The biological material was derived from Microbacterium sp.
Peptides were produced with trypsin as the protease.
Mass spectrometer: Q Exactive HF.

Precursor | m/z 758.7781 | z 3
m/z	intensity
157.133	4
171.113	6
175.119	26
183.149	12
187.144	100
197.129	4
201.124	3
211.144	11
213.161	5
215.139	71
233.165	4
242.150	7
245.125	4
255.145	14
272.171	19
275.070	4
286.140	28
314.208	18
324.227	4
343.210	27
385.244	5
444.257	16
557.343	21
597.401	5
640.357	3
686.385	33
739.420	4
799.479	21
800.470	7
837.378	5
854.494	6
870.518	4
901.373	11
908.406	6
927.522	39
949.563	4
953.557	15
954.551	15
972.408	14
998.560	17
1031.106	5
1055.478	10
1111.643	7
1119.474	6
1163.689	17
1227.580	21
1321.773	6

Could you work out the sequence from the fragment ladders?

The uncharged mass of the precursor at m/z 758.7781 (3+) is 2273.312 Da.

y-ion series, C-terminus onward, starting at 19.018 (water plus a proton):
y1 175.119: +156.101 = R
y2 272.171: +97.052 = P
y3 343.210: +71.039 = A
y4 444.257: +101.047 = T
y5 557.343: +113.086 = L/I
y6 686.385: +129.042 = E
y7 799.479: +113.094 = L/I
y8 870.518: +71.039 = A
y9 927.522: +57.004 = G
y10 998.560: +71.038 = A
y11 1111.643: +113.083 = L/I
y13 1321.773: +210.130 = a gap, perhaps L/I + P
From the last y ion to the whole peptide (MH+): 952.55 = an unread stretch

b series (read from the N-terminus; start 1.007, a proton):
b2 215.139: +214.132 = a gap, perhaps L/I + T
b3 314.208: +99.069 = V
b4 385.244: +71.036 = A
b 854.494: +469.250 = an unread stretch
b 953.557: +99.063 = V
b 1163.689: +210.132 = a gap, perhaps L/I + P

So far the sequence reads <gap 214.132>VA<gap 469.250>V<gap 210.132>LAGALELTAPR, with masses in place of the unread parts. L is written for L/I.

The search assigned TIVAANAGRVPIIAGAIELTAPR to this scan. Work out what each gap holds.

214.132 Da is TI, whose residues add up to 214.132.
469.250 Da is ANAGR, whose residues add up to 469.240.
210.132 Da is PI, whose residues add up to 210.137.
Its calculated mass is 2273.322 Da, and the precursor gives 2273.312.

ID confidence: confident, 99%
Interpreted peaks: a2 = 187.144 | b2 = 215.139 | y9 = 927.522 | y6 = 686.385 | y3 = 343.210 | y1 = 175.119 | y5 = 557.343 | y7 = 799.479 | y2 = 272.171 | b3 = 314.208 | y10 = 998.560 | b12 = 1163.689 | y4 = 444.257 | b10 = 953.557 | y2-NH3 = 255.145 | internal-PI-CO = 183.149 | internal-PI = 211.144 | y11 = 1111.643 | internal-VAA = 242.150 | internal-VA = 171.113 | y13 = 1321.773 | b9 = 854.494 | internal-IV = 213.161 | b4 = 385.244 | y8 = 870.518 | b2-H2O = 197.129 | internal-PII = 324.227